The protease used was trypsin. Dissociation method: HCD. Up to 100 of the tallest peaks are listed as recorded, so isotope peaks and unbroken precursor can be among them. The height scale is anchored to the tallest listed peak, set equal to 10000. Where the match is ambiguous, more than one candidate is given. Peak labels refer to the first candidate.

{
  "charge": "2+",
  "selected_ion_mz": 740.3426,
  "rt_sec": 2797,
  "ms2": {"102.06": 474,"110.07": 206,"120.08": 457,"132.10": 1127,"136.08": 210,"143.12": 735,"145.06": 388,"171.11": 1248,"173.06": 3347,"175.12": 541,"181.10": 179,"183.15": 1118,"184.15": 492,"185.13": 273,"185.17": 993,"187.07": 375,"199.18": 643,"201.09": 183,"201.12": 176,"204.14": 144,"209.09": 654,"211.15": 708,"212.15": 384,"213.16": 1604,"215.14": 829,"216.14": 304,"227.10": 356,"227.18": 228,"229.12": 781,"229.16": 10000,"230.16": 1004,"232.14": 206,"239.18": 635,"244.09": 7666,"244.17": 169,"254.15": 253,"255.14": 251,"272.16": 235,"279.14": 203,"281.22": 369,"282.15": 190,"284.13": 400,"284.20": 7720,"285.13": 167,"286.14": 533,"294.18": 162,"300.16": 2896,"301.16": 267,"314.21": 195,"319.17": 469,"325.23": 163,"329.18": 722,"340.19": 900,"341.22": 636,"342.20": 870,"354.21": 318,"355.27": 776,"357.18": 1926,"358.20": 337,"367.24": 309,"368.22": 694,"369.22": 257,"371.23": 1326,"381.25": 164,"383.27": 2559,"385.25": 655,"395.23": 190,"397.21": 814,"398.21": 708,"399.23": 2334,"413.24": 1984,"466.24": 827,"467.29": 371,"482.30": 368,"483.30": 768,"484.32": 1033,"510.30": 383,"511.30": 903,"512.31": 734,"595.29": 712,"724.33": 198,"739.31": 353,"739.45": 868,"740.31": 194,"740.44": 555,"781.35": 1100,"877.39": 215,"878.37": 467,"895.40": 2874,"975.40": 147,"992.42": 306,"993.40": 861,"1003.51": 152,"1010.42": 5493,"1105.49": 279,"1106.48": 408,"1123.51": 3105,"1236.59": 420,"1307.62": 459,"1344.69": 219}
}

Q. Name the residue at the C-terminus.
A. Arginine, R.

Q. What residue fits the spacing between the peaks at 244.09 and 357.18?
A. For a gap of 113.09, the match is leucine or isoleucine (L/I), with residue mass 113.08.

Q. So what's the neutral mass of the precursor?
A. The value is 1478.671 Da, the product of (m/z − 1.00728) and 2.

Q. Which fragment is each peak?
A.
m/z 175.12: y1 +R
m/z 232.14: y2 +G
m/z 319.17: y3 +S
m/z 466.24: y4 +F
m/z 595.29: y5 +E
m/z 724.33: y6 +E
m/z 781.35: y7 +G
m/z 895.40: y8 +N
m/z 1010.42: y9 +D
m/z 1123.51: y10 +I
m/z 1236.59: y11 +L
m/z 1307.62: y12 +A
m/z 173.06: b1 +[+43.0058]-E
m/z 244.09: b2 +A
m/z 357.18: b3 +L
m/z 301.16: y3-H2O
m/z 877.39: y8-H2O
m/z 878.37: y8-NH3
m/z 992.42: y9-H2O
m/z 993.40: y9-NH3
m/z 1105.49: y10-H2O
m/z 1106.48: y10-NH3
m/z 145.06: a1
m/z 329.18: a3
m/z 342.20: int(LID)
m/z 413.24: int(ALID)
m/z 102.06: E immonium
m/z 120.08: F immonium

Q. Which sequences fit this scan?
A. {"[+43.0058]-EALIDNGEEFSGR": 0.99}

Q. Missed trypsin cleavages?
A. None.

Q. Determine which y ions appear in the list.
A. y1, y2, y3, y4, y5, y6, y7, y8, y9, y10, y11 and y12.

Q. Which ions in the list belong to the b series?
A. b1, b2 and b3.

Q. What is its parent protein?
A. Cytochrome P450 2C8 (CYP2C8, P10632), residues 85 to 97.